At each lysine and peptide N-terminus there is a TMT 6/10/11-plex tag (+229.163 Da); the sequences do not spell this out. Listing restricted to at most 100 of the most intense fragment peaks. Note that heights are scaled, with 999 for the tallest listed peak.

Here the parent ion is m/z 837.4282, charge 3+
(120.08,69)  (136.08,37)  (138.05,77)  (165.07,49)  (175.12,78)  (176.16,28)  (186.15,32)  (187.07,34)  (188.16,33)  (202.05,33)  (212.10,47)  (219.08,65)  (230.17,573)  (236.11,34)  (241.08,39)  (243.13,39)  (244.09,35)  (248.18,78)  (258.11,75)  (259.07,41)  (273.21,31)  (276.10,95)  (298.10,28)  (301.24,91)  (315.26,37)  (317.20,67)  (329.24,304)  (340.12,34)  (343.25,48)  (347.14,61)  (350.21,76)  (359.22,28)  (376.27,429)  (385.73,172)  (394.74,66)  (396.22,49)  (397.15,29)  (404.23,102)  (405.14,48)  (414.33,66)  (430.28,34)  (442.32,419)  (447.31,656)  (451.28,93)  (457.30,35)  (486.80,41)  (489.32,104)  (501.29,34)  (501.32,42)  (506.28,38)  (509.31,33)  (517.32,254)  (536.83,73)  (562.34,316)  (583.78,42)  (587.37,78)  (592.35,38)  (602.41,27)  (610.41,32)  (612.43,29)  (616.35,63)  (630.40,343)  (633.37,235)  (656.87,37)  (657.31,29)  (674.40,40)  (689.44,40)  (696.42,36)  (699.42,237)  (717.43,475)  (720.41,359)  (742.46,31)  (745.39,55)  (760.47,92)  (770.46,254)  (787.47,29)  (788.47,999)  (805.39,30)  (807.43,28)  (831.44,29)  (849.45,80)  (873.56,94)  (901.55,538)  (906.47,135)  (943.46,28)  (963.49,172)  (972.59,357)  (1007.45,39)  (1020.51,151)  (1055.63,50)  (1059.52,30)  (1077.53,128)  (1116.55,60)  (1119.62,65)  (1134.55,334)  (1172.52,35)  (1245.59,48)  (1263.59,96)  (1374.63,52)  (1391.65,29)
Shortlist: {"SSILSAIAM[+15.9949]QEGGGGGESADAK": "99%"}
Molecular formula: C98[13C]8H178N26[15N]2O39S; Calculated monoisotopic mass: 2509.2736 Da; Precursor mass error: -4.3 ppm; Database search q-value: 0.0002; Protein match: Stretchin-Mlck, isoform R (Strn-Mlck, A1ZA73); Measured neutral mass: 2509.263 Da
Ions assigned: 376.27 y1, 447.31 y2, 562.34 y3, 633.37 y4, 720.41 y5, 849.45 y6, 906.47 y7, 963.49 y8, 1020.51 y9, 1077.53 y10, 1134.55 y11, 1263.59 y12, 1391.65 y13, 317.20 b1, 404.23 b2, 517.32 b3, 630.40 b4, 717.43 b5, 788.47 b6, 901.55 b7, 972.59 b8, 1119.62 b9, 430.28 y2-NH3, 616.35 y4-NH3, 1059.52 y10-H2O, 1116.55 y11-H2O, 1245.59 y12-H2O, 1374.63 y13-NH3, 699.42 b5-H2O, 770.46 b6-H2O, 1055.63 b9-CH4SO, 489.32 a3, 602.41 a4, 689.44 a5, 760.47 a6, 873.56 a7, 187.07 int EG, 219.08 int AM[+15.9949], 244.09 int EGG, 258.11 int QE, 276.10 int M[+15.9949]Q, 347.14 int AM[+15.9949]Q, 405.14 int M[+15.9949]QE, 230.17 whole tag

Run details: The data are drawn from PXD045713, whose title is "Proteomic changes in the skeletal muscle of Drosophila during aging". The sample analysed here came from Drosophila melanogaster. Thoraces (50 per sample) homogenised in 8 M urea, LysC/trypsin digestion, TMT 10-plex labelling, pooled, basic pH reverse-phase fractionation, acidic pH C18 nanoLC-MS/MS on Orbitrap Fusion, data-dependent HCD. Conditions of this sample: run type: fraction series; strain: w1118; material: thorax (skeletal muscle), male; mixed conditions: age 1 week and 8 weeks; fraction: 2. Protein digestion was performed with trypsin. Instrument: Orbitrap Fusion, HCD.